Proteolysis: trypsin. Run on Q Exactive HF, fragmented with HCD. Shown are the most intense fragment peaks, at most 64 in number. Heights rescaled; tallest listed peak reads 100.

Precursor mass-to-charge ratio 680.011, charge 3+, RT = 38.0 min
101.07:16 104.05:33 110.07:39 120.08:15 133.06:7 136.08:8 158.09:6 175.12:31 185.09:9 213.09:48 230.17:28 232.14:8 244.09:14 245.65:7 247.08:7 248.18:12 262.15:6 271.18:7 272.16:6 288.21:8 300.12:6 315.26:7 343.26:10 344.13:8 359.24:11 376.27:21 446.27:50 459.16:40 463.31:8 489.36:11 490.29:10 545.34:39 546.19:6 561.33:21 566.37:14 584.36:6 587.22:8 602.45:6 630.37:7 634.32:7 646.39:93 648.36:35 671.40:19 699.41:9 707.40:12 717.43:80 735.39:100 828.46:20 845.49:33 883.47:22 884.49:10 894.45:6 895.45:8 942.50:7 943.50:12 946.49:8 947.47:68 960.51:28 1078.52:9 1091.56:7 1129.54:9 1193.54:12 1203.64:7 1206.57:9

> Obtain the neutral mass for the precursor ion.
2037.011 Da, obtained as 3 × (m/z − 1.00728).

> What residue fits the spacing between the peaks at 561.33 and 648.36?
Measured gap 87.03 versus residue mass 87.03: a match to serine (S).

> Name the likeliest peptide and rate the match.
[TMT6plex]-IM[Oxidation]ASSPDMDQATVSALR - 99%

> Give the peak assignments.
735.39 b5, 646.39 y6, 717.43 y7, 947.47 b7, 446.27 y4, 213.09 int. PD, 459.16 int. PDMD, 545.34 y5, 648.36 b4, 845.49 y8, 104.05 Imm-M, 175.12 y1, 230.17 cleaved tag, 960.51 y9, 883.47 b7-CH4SO, 561.33 b3, 828.46 y8-NH3, 671.40 b5-CH4SO, 101.07 Imm-Q, 244.09 int. DQ, 1193.54 b9, 359.24 y3, 343.26 b1, 490.29 b2, 1129.54 b9-CH4SO, 1078.52 b8, 699.41 y7-H2O, 185.09 int. SP, 288.21 y2, 344.13 int. PDM, 587.22 int. PDMDQ, 942.50 y9-H2O, 247.08 int. DM, 1091.56 y10, 315.26 a1, 271.18 y2-NH3, 584.36 b4-CH4SO, 272.16 int. ATV, 158.09 y1-NH3, 300.12 int. SPD

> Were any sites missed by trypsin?
Zero.

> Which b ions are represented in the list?
b1, b2, b3, b4, b5, b7, b8 and b9.

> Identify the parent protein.
Pyrroline-5-carboxylate reductase (Pycr1, A0ABK0LMJ1), residues 104 to 120.

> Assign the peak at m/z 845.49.
The ion y8 accounts for m/z 845.49: the last 8 residues (QATVSALR), charge 1+.